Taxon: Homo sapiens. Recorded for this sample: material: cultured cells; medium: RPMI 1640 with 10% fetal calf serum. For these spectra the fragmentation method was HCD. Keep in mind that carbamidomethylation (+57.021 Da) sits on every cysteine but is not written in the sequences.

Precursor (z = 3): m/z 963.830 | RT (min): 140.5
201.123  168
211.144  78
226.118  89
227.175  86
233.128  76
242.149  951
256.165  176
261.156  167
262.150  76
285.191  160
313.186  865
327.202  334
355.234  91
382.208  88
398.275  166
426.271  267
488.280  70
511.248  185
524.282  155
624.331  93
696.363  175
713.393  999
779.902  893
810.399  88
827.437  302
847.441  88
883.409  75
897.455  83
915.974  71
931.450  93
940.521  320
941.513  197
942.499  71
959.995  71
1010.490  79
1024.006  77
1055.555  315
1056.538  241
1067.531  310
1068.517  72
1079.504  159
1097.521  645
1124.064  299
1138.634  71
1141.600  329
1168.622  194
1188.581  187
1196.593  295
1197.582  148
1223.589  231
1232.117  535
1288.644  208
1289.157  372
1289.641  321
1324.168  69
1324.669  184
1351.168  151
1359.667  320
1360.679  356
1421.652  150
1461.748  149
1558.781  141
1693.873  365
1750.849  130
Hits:
1. AVAALSEISESHPNSNLLDLNPQNINK at M+1	very likely
PTMs: none
Molecular formula: C123H202N36O44
Matched intensity: 62%
Protein: AP-2 complex subunit beta (AP2B1, P63010)
Neutral mass: 2888.468 Da (M+1 peak)
Residues the ladder does not order: A1-V2, E10-S11, P13-L17, P22-Q23, N24-I25, N26-K27
What each peak is:
ion	m/z
int(LS)	201.123
int(PQ)	226.118
int(LL)	227.175
b3	242.149
int(AAL)	256.165
y2	261.156
a4	285.191
b4	313.186
int(VAAL)	355.234
a5	398.275
b5	426.271
y4	488.280
b7-H2O	624.331
y6-NH3	696.363
y6	713.393
y7-NH3	810.399
y7	827.437
y15++	847.441
y16++	915.974
y8	940.521
y18++	1024.006
y9	1055.555
y19++	1067.531
y20++	1124.064
y10	1168.622
y21++	1188.581
y22-NH3++	1223.589
y22++	1232.117
y23++	1288.644
y23++ 13C	1289.157
y24++	1324.168
y24++ 13C	1324.669
y25-NH3++	1351.168
y25++	1359.667
y15	1693.873